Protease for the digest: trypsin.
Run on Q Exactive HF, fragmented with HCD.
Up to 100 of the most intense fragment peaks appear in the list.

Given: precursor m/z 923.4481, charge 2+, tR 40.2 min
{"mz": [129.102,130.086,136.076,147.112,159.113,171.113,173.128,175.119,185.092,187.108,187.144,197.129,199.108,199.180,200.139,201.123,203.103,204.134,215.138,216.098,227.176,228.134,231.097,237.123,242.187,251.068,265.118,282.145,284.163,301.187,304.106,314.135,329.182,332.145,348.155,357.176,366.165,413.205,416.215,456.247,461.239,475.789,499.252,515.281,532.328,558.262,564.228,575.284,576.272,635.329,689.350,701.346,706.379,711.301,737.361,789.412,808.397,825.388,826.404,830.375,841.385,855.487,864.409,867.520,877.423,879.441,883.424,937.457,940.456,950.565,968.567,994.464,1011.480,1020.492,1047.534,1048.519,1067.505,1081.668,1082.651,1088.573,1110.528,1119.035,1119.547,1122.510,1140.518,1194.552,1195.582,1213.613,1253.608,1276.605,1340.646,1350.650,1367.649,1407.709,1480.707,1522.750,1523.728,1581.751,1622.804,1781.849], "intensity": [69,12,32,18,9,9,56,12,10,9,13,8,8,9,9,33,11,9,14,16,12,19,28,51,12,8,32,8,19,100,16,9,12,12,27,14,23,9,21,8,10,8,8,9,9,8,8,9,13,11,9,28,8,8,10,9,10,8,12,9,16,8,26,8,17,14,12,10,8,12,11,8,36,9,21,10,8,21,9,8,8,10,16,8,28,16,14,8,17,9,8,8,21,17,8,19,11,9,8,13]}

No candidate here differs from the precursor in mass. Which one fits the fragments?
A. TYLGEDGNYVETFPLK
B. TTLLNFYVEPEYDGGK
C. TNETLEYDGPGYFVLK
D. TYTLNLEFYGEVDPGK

Answer: D, TYTLNLEFYGEVDPGK.

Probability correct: 99%
Annotation: 129.102: y1-H2O | 130.086: y1-NH3 | 136.076: immonium Y | 147.112: y1 | 187.108: y2-NH3 | 204.134: y2 | 237.123: a2 | 265.118: b2 | 284.163: y3-NH3 | 301.187: y3 | 329.182: internal-TLN | 348.155: b3-H2O | 357.176: internal-NLE | 366.165: b3 | 416.215: y4 | 461.239: b4-H2O | 515.281: y5 | 575.284: b5-H2O | 576.272: b5-NH3 | 689.350: b6-NH3 | 701.346: y7 | 706.379: b6 | 864.409: y8 | 994.464: y9-NH3 | 1011.480: y9 | 1122.510: y10-H2O | 1140.518: y10 | 1253.608: y11 | 1367.649: y12